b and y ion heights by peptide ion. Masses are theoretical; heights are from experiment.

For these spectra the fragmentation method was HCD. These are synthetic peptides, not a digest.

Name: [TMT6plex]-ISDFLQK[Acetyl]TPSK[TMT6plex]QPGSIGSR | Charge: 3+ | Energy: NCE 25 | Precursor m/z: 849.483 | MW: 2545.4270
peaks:
343.25 31 (b_1)
545.31 79 (b_3)
552.32 31 (b_7++)
602.84 10 (b_8++)
671.89 64 (y_11++)
673.36 37 (y_7)
692.38 16 (b_4)
722.41 23 (y_12++)
801.42 11 (y_8)
805.47 28 (b_5)
807.46 16 (y_13++)
871.49 17 (y_14++)
873.51 19 (b_11++)
933.52 20 (b_6)
937.54 42 (b_12++)
1001.57 100 (y_16++)
1014.58 12 (b_14++)
1059.08 10 (y_17++)
1102.60 42 (y_18++)
1103.63 37 (b_7)
1186.66 18 (b_18++)
1204.68 17 (b_8)
1342.76 31 (y_11)

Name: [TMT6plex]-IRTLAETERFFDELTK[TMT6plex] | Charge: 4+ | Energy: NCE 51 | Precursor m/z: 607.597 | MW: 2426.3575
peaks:
250.18 21 (b_2++)
300.71 9 (b_3++)
343.25 53 (b_1)
357.25 7 (b_4++)
376.28 92 (y_1)
392.77 13 (b_5++)
433.92 7 (b_9+++)
477.32 100 (y_2)
499.36 4 (b_2)
507.81 19 (b_7++)
570.31 24 (b_12+++)
572.33 34 (b_8++)
590.41 24 (y_3)
600.40 4 (b_3)
613.33 2 (b_13+++)
642.86 12 (y_8++)
650.38 7 (b_9++)
713.49 6 (b_4)
719.45 17 (y_4)
757.91 2 (y_10++)
784.52 5 (b_5)
834.48 11 (y_5)
854.96 33 (b_12++)
913.57 14 (b_6)
919.49 3 (b_13++)
981.55 4 (y_6)
1128.61 8 (y_7)
1143.66 14 (b_8)

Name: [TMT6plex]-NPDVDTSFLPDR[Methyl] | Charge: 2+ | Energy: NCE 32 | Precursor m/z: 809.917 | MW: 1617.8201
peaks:
189.13 70 (y_1)
344.21 100 (b_1)
401.21 15 (y_3)
441.27 5 (b_2)
514.30 4 (y_4)
556.29 36 (b_3)
655.36 6 (b_4)
661.37 3 (y_5)
748.40 5 (y_6)
770.39 28 (b_5)
849.45 32 (y_7)
871.44 4 (b_6)
958.47 6 (b_7)
964.47 5 (y_8)
1063.54 16 (y_9)
1105.54 10 (b_8)
1178.57 2 (y_10)
1218.62 14 (b_9)
1275.62 31 (y_11)
1430.70 7 (b_11)

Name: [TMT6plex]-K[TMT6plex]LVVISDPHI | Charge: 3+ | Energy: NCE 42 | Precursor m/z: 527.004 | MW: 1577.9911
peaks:
132.10 2 (y_1)
269.16 72 (y_2)
294.22 17 (b_1++)
350.76 41 (b_2++)
366.21 35 (y_3)
400.29 100 (b_3++)
449.83 80 (b_4++)
506.37 25 (b_5++)
549.89 13 (b_6++)
587.43 6 (b_1)
607.40 69 (b_7++)
655.93 1 (b_8++)
700.51 4 (b_2)
799.58 6 (b_3)
898.65 5 (b_4)

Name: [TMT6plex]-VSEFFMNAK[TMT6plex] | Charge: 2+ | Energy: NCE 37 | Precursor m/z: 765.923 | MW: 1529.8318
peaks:
329.24 63 (b_1)
376.28 50 (y_1)
416.27 31 (b_2)
447.31 41 (y_2)
545.31 73 (b_3)
561.36 44 (y_3)
692.38 100 (b_4)
839.45 85 (b_5)
970.49 29 (b_6)
986.53 25 (y_6)
1084.53 28 (b_7)
1115.58 10 (y_7)
1155.57 14 (b_8)
1202.61 37 (y_8)

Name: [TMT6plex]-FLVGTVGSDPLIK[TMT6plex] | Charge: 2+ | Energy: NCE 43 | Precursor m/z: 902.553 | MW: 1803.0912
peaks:
376.28 61 (y_1)
377.24 100 (b_1)
489.36 30 (y_2)
490.32 75 (b_2)
589.39 32 (b_3)
602.44 7 (y_3)
646.41 22 (b_4)
699.50 79 (y_4)
747.46 19 (b_5)
814.52 3 (y_5)
846.53 6 (b_6)
901.56 1 (y_6)
903.55 4 (b_7)
958.58 4 (y_7)
990.58 2 (b_8)
1057.65 1 (y_8)
1105.61 14 (b_9)
1215.71 3 (y_10)

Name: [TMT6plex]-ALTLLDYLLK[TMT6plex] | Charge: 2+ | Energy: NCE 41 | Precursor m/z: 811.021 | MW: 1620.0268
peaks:
301.21 96 (b_1)
376.28 77 (y_1)
414.29 63 (b_2)
489.36 50 (y_2)
515.34 88 (b_3)
602.44 24 (y_3)
628.42 52 (b_4)
741.51 24 (b_5)
765.51 44 (y_4)
856.53 100 (b_6)
880.53 20 (y_5)
993.62 14 (y_6)
1019.60 27 (b_7)
1106.70 6 (y_7)
1132.68 13 (b_8)
1207.75 7 (y_8)
1245.77 4 (b_9)
1320.83 4 (y_9)

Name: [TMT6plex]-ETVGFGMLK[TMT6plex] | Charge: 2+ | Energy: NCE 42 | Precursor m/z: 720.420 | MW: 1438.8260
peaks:
359.21 45 (b_1)
376.28 100 (y_1)
460.26 53 (b_2)
489.36 20 (y_2)
559.33 23 (b_3)
616.35 17 (b_4)
620.40 18 (y_3)
677.42 23 (y_4)
763.42 15 (b_5)
820.44 37 (b_6)
881.51 24 (y_6)
951.48 15 (b_7)
1081.63 14 (y_8)

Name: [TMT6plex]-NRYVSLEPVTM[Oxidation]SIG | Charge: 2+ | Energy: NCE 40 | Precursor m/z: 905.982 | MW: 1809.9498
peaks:
189.12 6 (y_2)
344.21 5 (b_1)
500.31 28 (b_2)
546.31 79 (b_7++)
594.83 100 (b_8++)
644.37 39 (b_9++)
663.38 4 (b_3)
694.89 15 (b_10++)
762.45 5 (b_4)
849.48 11 (b_5)
962.56 13 (b_6)
1091.60 54 (b_7)
1188.66 4 (b_8)
1287.73 6 (b_9)